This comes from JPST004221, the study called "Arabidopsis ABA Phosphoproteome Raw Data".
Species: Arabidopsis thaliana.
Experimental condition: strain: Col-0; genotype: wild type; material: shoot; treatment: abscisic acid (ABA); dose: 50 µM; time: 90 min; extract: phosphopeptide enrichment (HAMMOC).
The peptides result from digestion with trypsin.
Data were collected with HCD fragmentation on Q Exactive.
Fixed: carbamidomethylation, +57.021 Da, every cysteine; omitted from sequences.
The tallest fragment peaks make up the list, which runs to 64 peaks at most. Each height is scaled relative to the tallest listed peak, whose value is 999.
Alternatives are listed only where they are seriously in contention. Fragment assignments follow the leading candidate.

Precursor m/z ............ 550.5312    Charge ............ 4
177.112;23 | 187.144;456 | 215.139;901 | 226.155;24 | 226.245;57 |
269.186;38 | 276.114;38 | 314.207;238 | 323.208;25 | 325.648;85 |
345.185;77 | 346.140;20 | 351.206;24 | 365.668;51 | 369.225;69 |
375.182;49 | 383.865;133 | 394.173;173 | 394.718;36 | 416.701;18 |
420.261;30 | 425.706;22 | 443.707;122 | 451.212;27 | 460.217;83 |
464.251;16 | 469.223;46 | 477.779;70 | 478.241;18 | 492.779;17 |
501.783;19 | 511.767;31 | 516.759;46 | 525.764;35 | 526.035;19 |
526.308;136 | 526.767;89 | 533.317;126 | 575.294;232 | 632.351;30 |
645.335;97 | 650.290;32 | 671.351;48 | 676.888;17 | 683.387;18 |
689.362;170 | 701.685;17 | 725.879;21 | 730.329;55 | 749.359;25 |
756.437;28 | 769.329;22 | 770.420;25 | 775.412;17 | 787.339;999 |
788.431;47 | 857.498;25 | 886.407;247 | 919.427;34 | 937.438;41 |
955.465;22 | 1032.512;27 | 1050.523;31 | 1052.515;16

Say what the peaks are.
276.114 = b5²⁺, 323.208 = internal-PPK, 325.648 = b6²⁺, 365.668 = y6²⁺, 369.225 = y3, 375.182 = b7²⁺, 383.865 = y10³⁺, 416.701 = b8-H2O²⁺, 420.261 = internal-PPPK, 425.706 = b8²⁺, 460.217 = b9-H2O²⁺, 469.223 = b9²⁺, 477.779 = y9-H3PO4²⁺, 478.241 = y8²⁺, 516.759 = b10-H2O²⁺, 525.764 = b10²⁺, 526.035 = prec-H3PO4⁴⁺, 526.308 = y10-H3PO4²⁺, 526.767 = y9²⁺, 575.294 = y10²⁺, 632.351 = y6-H3PO4, 650.290 = b6, 676.888 = y13-H3PO4²⁺, 725.879 = y13²⁺, 730.329 = y6, 749.359 = b7, 775.412 = y14²⁺, 857.498 = y8-H3PO4, 919.427 = b9-H2O, 937.438 = b9, 1032.512 = b10-H2O, 1050.523 = b10

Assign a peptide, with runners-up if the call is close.
PSDNHVVTSLPPPKPPS(+79.97)PPR - very high, 99%

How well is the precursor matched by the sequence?
That is an error of +3.3 ppm, since the calculated m/z is 550.5294.